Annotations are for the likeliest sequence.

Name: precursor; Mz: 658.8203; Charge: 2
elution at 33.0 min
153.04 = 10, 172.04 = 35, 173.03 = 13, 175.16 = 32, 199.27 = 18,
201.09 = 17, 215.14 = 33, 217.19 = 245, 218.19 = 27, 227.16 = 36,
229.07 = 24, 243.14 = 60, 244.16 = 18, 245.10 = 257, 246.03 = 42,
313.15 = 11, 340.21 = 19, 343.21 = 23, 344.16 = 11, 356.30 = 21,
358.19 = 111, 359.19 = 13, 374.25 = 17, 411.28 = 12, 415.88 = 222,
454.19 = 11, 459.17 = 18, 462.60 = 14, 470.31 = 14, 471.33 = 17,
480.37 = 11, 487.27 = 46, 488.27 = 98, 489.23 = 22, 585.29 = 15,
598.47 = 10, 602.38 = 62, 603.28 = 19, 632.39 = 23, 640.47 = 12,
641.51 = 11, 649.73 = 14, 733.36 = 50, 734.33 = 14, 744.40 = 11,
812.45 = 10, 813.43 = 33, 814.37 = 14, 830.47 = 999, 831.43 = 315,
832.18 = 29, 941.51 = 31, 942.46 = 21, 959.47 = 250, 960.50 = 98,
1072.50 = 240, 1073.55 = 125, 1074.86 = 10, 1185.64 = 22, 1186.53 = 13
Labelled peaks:
* 175.16 = y1
* 217.19 = a2
* 227.16 = b2-H2O
* 245.10 = b2
* 358.19 = b3
* 359.19 = b3 13C
* 415.88 = y7++
* 487.27 = b4
* 488.27 = y4
* 489.23 = y4 13C
* 602.38 = y5
* 603.28 = y5 13C
* 733.36 = y6
* 734.33 = y6 13C
* 813.43 = y7-NH3
* 814.37 = y7-NH3 13C
* 830.47 = y7
* 831.43 = y7 13C
* 941.51 = y8-H2O
* 959.47 = y8
* 960.50 = y8 13C
* 1072.50 = y9
* 1073.55 = y9 13C
* 1185.64 = y10
* 1186.53 = y10 13C
Sequence: MLLEPMNPSER (very high)
Chemical formula: C55H93N15O18S2
Calculated monoisotopic mass: 1315.6264 Da
Matched intensity: 84%
Bond coverage: 8 of 10
Residues the ladder does not order: P8-E10

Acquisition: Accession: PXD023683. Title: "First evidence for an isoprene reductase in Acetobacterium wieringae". Recorded for this sample: organism: enrichment culture (Acetobacterium wieringae and Comamonas sp.); material: cells; medium: H2/bicarbonate minimal medium; treatment: no isoprene; time: 10 days. Digestion protease: trypsin. Acquisition details: instrument Orbitrap Fusion Lumos, fragmentation HCD. Fragment tolerance: 0.5 m/z.